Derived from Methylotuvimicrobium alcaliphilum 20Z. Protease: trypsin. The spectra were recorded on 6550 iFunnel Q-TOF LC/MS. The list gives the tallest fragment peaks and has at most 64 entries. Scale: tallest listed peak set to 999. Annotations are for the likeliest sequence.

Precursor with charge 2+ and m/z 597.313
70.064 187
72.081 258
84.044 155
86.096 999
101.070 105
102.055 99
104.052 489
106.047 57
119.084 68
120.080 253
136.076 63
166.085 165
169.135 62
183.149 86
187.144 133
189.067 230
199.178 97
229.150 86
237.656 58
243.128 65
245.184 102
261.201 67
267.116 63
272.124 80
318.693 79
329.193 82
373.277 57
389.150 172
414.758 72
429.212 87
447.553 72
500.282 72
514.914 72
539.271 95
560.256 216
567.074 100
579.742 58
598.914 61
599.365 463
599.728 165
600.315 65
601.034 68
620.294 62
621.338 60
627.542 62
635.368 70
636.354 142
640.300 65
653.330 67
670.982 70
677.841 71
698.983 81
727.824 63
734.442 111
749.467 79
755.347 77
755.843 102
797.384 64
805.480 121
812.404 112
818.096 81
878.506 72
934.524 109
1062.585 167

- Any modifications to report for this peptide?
  The answer is no.

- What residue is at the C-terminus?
  K, that is, lysine.

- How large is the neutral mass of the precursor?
  1192.611 Da, calculated as (m/z − 1.00728) × 2.

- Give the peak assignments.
  373.28  y3
635.37  y5
734.44  y6
805.48  y7
934.52  y8
1062.59  y10
189.07  b2
389.15  b4
272.12  internal AEA
72.08  Imm-V
84.04  Imm-E-18
86.10  Imm-L/I
102.06  Imm-E
104.05  Imm-M
120.08  Imm-F

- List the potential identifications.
  1. MGAEAVFDLLK (prob. 0.99)

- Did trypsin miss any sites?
  No.